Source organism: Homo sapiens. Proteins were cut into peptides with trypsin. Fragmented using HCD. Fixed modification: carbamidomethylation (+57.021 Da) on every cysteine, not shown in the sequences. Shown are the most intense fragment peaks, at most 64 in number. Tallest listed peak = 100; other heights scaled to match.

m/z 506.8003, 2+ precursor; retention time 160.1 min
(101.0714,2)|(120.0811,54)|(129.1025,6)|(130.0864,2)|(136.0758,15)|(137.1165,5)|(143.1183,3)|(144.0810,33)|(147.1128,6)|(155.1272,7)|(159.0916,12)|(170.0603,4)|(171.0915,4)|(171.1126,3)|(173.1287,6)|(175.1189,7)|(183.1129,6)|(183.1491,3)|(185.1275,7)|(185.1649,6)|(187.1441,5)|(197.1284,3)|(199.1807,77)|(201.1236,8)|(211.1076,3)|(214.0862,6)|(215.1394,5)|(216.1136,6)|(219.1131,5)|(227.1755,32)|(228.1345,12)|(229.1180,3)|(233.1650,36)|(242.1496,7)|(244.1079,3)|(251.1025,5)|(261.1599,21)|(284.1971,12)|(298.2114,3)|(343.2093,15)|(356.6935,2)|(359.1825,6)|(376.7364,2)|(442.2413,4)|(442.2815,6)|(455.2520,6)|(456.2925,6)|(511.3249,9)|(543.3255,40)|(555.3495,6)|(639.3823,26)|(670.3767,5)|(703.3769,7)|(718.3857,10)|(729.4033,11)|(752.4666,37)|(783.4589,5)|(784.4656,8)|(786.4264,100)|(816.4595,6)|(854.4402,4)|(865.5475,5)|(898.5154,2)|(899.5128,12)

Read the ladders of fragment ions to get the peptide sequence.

The precursor is at m/z 506.8003, its charge is 2+, and its neutral mass is 1011.586 Da.

Take water plus a proton (19.018) as the start and read the y series from the C-terminus:
y1 175.1189: +156.1011 = R
y3 343.2093: +168.0904 = possibly A + P (order not shown)
y4 456.2925: +113.0832 = L/I
y5 543.3255: +87.0330 = S
y6 729.4033: +186.0778 = W
y7 786.4264: +57.0231 = G
y8 899.5128: +113.0864 = L/I
What remains between the final y ion and the whole peptide (MH+)? 113.08 = L/I

Here is the b series, read from the N-terminus and starting from a proton (1.007):
b2 227.1755: +226.1682 = tentatively L/I + L/I
b3 284.1971: +57.0216 = G

Sequence with mass gaps: LLGWSL(168.0904 Da)R. L stands for leucine or isoleucine, which have the same mass.

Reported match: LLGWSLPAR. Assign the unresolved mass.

168.0904: PA, 168.090 by calculation
Whole peptide: calculated 1011.587 Da, measured 1011.586.

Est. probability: 99%
Assigned peaks: 143.1183 int. LG-CO; 159.0916 Imm-W; 171.1126 int. LG; 173.1287 int. SL-CO; 175.1189 y1; 183.1129 int. SL-H2O; 199.1807 a2; 201.1236 int. SL; 216.1136 int. GW-CO; 227.1755 b2; 244.1079 int. GW; 284.1971 b3; 343.2093 y3; 356.6935 y6-NH3 2+; 456.2925 y4; 543.3255 y5; 729.4033 y6; 786.4264 y7; 899.5128 y8